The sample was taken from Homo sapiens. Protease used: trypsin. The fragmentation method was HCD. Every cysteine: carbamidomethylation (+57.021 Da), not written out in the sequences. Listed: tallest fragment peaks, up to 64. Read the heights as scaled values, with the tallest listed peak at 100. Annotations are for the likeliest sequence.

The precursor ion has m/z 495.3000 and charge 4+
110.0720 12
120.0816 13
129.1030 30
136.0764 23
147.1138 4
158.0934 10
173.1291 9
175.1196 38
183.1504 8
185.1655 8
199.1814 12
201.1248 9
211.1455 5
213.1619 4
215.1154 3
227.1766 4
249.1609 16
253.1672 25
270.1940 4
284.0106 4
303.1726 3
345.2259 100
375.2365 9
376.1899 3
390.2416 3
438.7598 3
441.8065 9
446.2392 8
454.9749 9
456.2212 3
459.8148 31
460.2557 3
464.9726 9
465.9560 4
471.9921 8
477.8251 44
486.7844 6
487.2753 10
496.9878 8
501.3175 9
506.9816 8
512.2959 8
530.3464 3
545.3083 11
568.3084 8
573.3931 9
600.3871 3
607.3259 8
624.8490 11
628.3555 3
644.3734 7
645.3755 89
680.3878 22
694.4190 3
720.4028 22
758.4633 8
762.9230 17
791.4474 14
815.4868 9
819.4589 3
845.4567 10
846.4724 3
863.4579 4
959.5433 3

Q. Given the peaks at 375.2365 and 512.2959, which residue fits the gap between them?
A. Here the gap is 137.0594, a match for histidine (H) with its residue mass of 137.0589.

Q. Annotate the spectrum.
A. {"Imm-H": 110.0720, "Imm-Y": 136.0764, "y1-NH3": 158.0934, "y1": 175.1196, "b2-NH3": 211.1455, "y3": 375.2365, "internal LLY": 390.2416, "internal SPRD": 456.2212, "b12(3+)": 465.9560, "y4": 512.2959, "y10(2+)": 568.3084, "b5-NH3": 600.3871, "y11(2+)": 624.8490, "y6": 680.3878, "y13(2+)": 762.9230, "y14(2+)": 819.4589}

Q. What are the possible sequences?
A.
- KVLLYLLSPRDPAHTVR (prob. 90%)

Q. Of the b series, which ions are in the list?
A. b12.